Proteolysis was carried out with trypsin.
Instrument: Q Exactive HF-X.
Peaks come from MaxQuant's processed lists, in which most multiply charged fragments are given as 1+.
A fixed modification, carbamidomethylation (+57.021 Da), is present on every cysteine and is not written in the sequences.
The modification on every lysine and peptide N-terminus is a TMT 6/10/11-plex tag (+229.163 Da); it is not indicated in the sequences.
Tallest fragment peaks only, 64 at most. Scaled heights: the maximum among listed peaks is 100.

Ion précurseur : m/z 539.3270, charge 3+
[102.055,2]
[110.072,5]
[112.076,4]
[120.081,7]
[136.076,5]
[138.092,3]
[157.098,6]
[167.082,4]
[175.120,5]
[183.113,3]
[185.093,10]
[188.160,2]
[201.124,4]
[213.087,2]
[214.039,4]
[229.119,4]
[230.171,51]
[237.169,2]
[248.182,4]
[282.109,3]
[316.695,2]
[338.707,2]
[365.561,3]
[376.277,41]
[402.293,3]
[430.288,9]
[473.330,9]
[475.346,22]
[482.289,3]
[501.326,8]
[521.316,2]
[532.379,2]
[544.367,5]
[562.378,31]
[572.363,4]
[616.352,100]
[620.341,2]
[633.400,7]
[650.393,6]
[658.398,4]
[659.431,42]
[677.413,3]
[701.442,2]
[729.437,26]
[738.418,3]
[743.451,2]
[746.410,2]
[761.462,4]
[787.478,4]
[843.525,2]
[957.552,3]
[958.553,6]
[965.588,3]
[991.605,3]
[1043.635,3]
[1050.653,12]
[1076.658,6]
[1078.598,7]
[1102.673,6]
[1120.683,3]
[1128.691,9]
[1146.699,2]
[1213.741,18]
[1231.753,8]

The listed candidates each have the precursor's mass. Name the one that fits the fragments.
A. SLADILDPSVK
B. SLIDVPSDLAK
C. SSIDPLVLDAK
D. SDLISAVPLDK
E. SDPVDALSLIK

It's A: SLADILDPSVK. Per candidate, the matched b and y ions number 10 for A, 4 for B, 2 for C, 4 for D and 2 for E.

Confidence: near certain
Peak labels:
157.098  internal PS-CO
167.082  internal PS-H2O
185.093  internal PS
201.124  internal DI-CO
213.087  internal DP
229.119  internal DI
230.171  cleaved tag
376.277  y1
402.293  a2
430.288  b2
473.330  a3
475.346  y2
501.326  b3
544.367  y3-H2O
562.378  y3
616.352  b4
650.393  y10^2
659.431  y4
701.442  a5
729.437  b5
957.552  b7